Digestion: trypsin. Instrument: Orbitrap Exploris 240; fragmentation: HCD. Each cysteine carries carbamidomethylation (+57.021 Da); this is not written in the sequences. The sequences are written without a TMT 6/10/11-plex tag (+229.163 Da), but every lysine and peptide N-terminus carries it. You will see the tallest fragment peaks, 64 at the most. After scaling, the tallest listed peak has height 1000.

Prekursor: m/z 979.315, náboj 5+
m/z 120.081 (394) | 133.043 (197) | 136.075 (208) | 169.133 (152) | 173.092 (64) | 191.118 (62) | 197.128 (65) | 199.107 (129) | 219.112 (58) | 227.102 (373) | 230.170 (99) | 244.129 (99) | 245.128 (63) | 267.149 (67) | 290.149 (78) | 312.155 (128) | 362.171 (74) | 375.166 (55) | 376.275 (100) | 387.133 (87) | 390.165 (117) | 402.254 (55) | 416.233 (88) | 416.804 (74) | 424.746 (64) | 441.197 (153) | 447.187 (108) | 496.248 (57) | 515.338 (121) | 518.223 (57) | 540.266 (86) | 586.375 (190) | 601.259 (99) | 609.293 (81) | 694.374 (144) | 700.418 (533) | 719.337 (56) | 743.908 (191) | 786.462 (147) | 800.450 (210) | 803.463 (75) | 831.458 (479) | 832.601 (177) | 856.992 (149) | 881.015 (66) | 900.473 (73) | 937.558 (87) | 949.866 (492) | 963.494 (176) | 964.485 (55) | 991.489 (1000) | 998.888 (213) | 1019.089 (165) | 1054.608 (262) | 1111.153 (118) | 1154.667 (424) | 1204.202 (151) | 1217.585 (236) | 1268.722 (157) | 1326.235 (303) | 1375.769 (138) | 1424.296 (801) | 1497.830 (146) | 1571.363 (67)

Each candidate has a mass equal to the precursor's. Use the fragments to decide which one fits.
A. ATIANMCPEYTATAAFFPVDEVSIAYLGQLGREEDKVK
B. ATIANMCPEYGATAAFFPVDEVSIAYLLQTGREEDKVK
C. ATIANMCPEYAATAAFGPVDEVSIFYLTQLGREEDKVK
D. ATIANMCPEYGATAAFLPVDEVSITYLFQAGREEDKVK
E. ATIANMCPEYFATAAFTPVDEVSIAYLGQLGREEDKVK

ATIANMCPEYGATAAFFPVDEVSIAYLLQTGREEDKVK, option B.

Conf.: high
Fragment assignments:
- 120.08: F immonium
- 133.04: C(cam) immonium
- 136.08: Y immonium
- 169.13: internal-PV-CO
- 173.09: internal-AT
- 191.12: internal-AF-CO
- 197.13: internal-PV
- 199.11: internal-PE-CO
- 219.11: internal-AF
- 227.10: internal-PE
- 230.17: cleaved tag
- 244.13: internal-ATA
- 245.13: internal-FP
- 290.15: internal-AAF
- 312.16: internal-PVD
- 376.28: y1
- 387.13: internal-CPE
- 390.17: internal-PEY
- 402.25: b2
- 416.80: y3^2+
- 441.20: internal-PVDE
- 447.19: internal-PEYG
- 515.34: b3
- 518.22: internal-PEYGA
- 540.27: internal-PVDEV
- 586.38: b4
- 700.42: b5
- 803.46: a6
- 831.46: b6
- 832.60: y3
- 881.02: y11^2+
- 937.56: y12^2+
- 949.87: y21^3+
- 963.49: a7
- 991.49: b7
- 998.89: y22^3+
- 1019.09: y13^2+
- 1054.61: y14^2+
- 1111.15: y15^2+
- 1154.67: y16^2+
- 1204.20: y17^2+
- 1217.59: b9
- 1268.72: y18^2+
- 1326.24: y19^2+
- 1375.77: y20^2+
- 1424.30: y21^2+
- 1497.83: y22^2+
- 1571.36: y23^2+